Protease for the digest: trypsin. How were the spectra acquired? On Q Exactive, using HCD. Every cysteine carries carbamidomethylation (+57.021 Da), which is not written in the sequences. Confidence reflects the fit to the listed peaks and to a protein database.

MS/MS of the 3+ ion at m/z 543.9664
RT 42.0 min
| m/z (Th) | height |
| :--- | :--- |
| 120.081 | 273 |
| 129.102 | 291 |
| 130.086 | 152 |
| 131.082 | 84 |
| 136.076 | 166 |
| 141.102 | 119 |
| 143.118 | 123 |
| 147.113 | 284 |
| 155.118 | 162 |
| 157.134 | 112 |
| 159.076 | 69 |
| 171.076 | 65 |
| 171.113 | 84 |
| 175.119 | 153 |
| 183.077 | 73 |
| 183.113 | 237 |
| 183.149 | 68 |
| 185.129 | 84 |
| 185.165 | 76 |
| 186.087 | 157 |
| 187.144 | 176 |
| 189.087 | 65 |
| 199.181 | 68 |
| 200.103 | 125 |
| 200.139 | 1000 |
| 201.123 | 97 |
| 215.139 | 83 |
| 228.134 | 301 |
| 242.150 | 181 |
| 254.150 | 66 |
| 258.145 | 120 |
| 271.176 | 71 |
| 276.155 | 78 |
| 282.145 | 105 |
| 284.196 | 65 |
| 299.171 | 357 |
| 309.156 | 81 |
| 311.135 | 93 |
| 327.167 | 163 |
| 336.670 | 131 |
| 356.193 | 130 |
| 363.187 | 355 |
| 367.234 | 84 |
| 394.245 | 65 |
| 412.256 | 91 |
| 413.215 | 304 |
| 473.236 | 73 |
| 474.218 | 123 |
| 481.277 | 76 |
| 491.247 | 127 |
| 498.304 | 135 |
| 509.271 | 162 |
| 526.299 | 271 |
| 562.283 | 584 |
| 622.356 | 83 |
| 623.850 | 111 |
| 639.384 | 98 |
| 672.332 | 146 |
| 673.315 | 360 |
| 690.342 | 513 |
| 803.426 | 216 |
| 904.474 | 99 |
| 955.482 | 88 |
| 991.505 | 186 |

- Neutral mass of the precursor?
  1628.877 Da, found by subtracting 1.00728 from the m/z and multiplying the difference by 3.

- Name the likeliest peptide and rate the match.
  NIQGIISTLQAQSEK, 99%

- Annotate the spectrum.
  [(129.102, "y(1)-H2O"), (130.086, "y(1)-NH3"), (143.118, "internal-GI-CO"), (147.113, "y(1)"), (171.076, "internal-ST-H2O"), (171.113, "internal-GI"), (183.113, "internal-IS-H2O"), (186.087, "internal-QG"), (187.144, "internal-TL-CO"), (189.087, "internal-ST"), (200.103, "internal-QA"), (200.139, "a(2)"), (201.123, "internal-IS"), (215.139, "internal-TL"), (228.134, "b(2)"), (242.150, "internal-IQ"), (258.145, "y(2)-H2O"), (276.155, "y(2)"), (284.196, "internal-GII"), (299.171, "internal-IQG"), (336.670, "y(6)-H2O++"), (356.193, "b(3)"), (363.187, "y(3)"), (412.256, "internal-IQGI"), (413.215, "b(4)"), (473.236, "y(4)-H2O"), (474.218, "y(4)-NH3"), (491.247, "y(4)"), (498.304, "a(5)"), (509.271, "b(5)-NH3"), (526.299, "b(5)"), (562.283, "y(5)"), (622.356, "b(6)-NH3"), (639.384, "b(6)"), (672.332, "y(6)-H2O"), (673.315, "y(6)-NH3"), (690.342, "y(6)"), (803.426, "y(7)"), (904.474, "y(8)"), (991.505, "y(9)")]

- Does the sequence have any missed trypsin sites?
  Missed cleavages: none.

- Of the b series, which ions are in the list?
  b2, b3, b4, b5 and b6.

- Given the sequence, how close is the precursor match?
  By calculation the m/z is 543.9651, which means an error of +2.5 ppm.

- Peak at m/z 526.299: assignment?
  The annotation at m/z 526.299 is b(5), which stands for the first 5 residues (NIQGI), charge 1+.